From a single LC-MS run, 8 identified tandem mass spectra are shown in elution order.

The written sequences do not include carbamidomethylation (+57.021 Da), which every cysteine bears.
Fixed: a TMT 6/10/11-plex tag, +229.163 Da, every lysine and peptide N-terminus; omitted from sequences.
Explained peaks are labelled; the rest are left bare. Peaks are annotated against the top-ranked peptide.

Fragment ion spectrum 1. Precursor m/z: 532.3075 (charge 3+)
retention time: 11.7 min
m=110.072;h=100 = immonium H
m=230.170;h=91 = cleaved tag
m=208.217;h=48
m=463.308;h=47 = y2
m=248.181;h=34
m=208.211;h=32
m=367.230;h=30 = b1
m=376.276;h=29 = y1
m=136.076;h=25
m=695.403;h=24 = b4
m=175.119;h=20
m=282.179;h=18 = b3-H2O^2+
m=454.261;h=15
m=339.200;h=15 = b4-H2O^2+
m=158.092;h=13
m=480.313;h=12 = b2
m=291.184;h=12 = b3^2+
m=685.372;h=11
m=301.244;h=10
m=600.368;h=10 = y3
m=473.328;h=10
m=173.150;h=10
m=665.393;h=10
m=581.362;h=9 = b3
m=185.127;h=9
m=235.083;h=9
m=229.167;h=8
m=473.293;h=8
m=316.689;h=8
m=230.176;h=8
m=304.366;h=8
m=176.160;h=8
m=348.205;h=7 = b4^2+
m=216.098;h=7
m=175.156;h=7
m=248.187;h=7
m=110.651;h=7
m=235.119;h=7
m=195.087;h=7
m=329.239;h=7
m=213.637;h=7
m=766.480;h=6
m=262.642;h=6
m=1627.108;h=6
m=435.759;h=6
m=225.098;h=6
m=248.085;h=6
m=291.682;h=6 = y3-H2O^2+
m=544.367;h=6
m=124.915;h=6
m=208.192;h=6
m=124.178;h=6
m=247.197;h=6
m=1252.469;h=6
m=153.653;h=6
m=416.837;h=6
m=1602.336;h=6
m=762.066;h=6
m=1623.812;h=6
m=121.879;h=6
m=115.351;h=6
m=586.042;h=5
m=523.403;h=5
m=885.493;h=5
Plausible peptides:
- HLTNVSNHSK (prob. 0.99)
Chemical formula: C63[13C]8H117N19[15N]2O20 | Monoisotopic mass: 1593.8993 Da | Explained intensity: 46%

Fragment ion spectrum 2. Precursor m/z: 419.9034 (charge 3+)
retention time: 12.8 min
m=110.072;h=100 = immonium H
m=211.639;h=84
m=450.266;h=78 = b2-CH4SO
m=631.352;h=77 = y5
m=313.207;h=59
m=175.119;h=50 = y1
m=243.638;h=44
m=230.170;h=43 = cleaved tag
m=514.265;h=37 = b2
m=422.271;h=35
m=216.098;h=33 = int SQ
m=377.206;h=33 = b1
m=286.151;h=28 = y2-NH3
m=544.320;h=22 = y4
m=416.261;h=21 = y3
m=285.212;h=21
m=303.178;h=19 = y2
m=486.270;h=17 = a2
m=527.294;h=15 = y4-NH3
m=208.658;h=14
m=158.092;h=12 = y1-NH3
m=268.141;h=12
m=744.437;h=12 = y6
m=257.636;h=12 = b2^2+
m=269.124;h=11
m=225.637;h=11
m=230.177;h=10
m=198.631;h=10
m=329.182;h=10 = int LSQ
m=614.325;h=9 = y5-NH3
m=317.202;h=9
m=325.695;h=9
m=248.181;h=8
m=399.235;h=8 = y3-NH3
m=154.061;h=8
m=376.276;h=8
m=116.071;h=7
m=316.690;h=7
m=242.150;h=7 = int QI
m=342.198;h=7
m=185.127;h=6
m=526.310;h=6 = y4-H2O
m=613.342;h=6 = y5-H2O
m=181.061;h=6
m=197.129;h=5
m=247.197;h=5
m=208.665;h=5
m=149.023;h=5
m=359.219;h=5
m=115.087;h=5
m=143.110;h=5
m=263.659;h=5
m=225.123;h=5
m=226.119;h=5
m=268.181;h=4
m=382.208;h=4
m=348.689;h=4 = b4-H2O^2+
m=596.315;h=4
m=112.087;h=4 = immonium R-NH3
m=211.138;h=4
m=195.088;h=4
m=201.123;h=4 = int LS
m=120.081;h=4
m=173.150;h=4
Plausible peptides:
- M(ox)HLSQIQR (prob. 0.99)
Chemical formula: C50[13C]4H93N16[15N]O15S | Monoisotopic mass: 1256.6862 Da | Explained intensity: 59%

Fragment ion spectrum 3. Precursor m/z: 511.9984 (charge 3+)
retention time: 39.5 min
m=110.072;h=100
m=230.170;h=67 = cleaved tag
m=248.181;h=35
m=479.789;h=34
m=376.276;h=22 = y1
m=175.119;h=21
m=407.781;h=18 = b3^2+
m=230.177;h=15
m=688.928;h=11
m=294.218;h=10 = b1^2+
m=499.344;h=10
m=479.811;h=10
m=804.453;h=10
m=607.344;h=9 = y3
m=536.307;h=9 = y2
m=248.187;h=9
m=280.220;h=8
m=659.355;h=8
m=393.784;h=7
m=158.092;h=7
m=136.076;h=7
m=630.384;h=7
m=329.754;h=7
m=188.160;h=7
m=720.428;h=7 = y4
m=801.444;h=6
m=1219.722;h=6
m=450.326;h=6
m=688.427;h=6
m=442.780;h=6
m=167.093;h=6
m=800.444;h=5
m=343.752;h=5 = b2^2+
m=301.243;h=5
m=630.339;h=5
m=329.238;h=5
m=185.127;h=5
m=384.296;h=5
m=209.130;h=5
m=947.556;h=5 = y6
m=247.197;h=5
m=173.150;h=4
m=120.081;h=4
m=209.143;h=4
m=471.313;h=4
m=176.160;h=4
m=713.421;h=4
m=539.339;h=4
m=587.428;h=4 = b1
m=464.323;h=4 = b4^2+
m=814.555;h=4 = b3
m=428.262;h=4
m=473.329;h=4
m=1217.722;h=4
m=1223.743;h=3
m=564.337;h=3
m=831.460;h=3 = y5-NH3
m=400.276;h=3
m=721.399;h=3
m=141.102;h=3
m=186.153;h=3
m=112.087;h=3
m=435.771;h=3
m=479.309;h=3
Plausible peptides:
- KVQLACK (prob. 0.99)
Chemical formula: C60[13C]12H127N14[15N]3O16S | Monoisotopic mass: 1532.9681 Da | Explained intensity: 27%

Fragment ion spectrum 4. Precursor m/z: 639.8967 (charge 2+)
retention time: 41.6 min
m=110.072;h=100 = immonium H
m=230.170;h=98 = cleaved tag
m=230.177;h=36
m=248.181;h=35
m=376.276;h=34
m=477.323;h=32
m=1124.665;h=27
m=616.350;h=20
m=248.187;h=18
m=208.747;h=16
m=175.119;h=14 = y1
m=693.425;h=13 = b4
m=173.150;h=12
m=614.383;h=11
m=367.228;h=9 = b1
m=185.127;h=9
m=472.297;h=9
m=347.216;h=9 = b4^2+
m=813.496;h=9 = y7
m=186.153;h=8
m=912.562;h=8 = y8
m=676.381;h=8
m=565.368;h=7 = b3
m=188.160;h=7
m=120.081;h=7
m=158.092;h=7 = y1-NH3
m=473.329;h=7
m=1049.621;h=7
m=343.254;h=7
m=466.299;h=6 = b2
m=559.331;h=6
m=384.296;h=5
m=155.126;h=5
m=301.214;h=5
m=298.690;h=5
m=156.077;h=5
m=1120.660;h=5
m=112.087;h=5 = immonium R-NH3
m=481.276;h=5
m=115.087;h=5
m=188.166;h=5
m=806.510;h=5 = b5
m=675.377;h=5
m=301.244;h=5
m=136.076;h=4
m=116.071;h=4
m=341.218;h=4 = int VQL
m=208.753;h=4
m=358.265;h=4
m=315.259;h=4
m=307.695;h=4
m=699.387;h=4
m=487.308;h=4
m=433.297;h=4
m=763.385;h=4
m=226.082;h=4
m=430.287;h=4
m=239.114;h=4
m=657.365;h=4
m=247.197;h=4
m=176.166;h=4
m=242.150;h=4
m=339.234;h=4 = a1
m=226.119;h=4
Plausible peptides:
- HVVQLLQGR (prob. 0.98)
Chemical formula: C54[13C]4H100N17[15N]O14 | Monoisotopic mass: 1277.7771 Da | Explained intensity: 40%

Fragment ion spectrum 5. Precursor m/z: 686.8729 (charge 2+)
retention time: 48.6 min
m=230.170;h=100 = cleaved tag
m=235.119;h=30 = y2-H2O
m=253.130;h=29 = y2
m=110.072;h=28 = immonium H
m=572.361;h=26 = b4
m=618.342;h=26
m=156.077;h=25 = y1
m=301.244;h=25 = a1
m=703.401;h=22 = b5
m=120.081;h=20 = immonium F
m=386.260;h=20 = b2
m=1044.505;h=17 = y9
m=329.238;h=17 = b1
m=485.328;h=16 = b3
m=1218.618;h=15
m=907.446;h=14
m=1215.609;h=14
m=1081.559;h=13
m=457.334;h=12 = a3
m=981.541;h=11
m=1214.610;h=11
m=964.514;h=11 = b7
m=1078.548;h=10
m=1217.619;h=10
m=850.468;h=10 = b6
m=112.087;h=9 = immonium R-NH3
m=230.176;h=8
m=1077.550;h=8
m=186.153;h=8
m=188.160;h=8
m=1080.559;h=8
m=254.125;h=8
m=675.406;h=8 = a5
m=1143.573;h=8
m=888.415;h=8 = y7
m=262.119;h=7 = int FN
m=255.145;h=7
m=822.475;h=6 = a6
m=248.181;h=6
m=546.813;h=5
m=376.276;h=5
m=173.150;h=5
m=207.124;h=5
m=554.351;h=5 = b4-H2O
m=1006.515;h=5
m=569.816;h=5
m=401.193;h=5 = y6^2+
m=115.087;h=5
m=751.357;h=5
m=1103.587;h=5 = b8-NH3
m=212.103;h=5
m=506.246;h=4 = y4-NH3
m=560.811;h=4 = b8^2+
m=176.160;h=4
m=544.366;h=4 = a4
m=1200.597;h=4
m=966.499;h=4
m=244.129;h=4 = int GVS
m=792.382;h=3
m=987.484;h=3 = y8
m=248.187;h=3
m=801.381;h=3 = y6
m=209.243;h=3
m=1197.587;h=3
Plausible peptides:
- VGVSMFNRPH (prob. 0.99)
Chemical formula: C58[13C]4H98N17[15N]O15S | Monoisotopic mass: 1371.7284 Da | Explained intensity: 65%

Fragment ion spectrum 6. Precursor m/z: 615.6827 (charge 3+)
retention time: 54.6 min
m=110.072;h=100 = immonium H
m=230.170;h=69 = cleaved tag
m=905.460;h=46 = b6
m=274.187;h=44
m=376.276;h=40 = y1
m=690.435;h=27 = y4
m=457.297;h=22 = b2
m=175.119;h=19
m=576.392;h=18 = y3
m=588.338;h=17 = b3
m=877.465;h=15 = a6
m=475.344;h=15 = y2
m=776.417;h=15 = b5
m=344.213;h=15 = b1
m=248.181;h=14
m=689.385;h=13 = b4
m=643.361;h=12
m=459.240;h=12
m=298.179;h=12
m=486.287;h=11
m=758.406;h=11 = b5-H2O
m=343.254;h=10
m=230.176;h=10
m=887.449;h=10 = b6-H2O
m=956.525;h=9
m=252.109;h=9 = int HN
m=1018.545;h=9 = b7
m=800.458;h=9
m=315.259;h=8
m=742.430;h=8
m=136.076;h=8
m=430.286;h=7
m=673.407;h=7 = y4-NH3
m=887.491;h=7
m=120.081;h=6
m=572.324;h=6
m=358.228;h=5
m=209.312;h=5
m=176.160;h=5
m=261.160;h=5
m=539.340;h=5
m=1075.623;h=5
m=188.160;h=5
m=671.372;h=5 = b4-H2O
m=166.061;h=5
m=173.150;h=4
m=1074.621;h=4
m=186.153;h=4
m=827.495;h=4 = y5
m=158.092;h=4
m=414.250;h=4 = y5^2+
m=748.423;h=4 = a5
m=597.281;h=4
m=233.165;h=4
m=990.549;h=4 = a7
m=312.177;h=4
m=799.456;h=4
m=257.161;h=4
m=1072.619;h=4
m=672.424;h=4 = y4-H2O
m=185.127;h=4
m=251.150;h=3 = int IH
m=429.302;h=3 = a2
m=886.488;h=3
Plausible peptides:
- NLMTSEIHNTVK (prob. 0.99)
Chemical formula: C74[13C]8H139N19[15N]2O24S | Monoisotopic mass: 1844.0232 Da | Explained intensity: 62%

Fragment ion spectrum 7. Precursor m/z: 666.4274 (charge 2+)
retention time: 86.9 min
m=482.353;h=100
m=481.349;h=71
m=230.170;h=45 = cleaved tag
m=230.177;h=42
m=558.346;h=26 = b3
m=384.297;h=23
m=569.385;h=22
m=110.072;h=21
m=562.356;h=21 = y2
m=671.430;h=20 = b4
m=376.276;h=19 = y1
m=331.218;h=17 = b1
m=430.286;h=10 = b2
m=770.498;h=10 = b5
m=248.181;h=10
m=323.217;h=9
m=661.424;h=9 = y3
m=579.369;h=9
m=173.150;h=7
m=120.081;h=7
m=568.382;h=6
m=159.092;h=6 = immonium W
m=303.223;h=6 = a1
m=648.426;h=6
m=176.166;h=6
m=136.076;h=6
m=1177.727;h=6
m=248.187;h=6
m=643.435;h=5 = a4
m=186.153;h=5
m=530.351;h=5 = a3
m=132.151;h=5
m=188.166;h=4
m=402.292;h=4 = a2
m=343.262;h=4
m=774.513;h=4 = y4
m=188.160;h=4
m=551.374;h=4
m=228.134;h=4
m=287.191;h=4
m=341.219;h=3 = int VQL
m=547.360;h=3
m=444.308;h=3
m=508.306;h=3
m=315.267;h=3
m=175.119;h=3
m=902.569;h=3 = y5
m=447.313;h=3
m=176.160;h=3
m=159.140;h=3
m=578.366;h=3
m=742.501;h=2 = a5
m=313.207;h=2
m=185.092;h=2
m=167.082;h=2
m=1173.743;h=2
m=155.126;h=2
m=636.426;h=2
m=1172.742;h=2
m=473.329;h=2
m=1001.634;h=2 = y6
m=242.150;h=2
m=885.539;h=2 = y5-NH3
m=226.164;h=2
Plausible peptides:
- TVQLVWK (prob. 0.99)
Chemical formula: C58[13C]8H108N12[15N]2O14 | Monoisotopic mass: 1330.8379 Da | Explained intensity: 34%

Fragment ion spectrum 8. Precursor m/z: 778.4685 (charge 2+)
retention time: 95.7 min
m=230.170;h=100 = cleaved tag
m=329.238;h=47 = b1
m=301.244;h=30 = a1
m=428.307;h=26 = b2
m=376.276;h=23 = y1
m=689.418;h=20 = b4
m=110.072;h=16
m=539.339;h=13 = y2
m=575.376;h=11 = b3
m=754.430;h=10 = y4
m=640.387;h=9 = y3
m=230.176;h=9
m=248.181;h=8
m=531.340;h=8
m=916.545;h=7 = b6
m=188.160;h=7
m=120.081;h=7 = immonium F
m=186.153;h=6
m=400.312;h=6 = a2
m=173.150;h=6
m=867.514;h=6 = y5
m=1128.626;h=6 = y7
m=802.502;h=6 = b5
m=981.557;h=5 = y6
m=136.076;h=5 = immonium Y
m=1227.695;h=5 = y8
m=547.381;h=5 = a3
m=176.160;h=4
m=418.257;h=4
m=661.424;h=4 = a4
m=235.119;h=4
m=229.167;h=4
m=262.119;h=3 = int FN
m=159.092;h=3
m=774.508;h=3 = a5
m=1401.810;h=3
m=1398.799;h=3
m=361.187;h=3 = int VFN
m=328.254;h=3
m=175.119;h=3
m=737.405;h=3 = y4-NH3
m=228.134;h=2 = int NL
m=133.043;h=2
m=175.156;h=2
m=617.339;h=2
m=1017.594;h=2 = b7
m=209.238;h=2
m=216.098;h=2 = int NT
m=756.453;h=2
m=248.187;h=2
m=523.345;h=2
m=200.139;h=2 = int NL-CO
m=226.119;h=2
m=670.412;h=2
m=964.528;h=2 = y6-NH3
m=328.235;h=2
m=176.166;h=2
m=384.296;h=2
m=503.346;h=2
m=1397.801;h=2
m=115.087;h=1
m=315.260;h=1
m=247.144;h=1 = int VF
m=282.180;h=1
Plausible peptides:
- VVFNLNTYK (prob. 0.99)
Chemical formula: C68[13C]8H120N14[15N]2O18 | Monoisotopic mass: 1554.9176 Da | Explained intensity: 75%

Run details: Sample from Homo sapiens. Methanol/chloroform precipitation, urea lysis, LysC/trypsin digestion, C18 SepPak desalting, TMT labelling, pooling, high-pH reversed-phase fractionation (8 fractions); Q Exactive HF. Cleavage enzyme: trypsin. Measured on Q Exactive HF (HCD).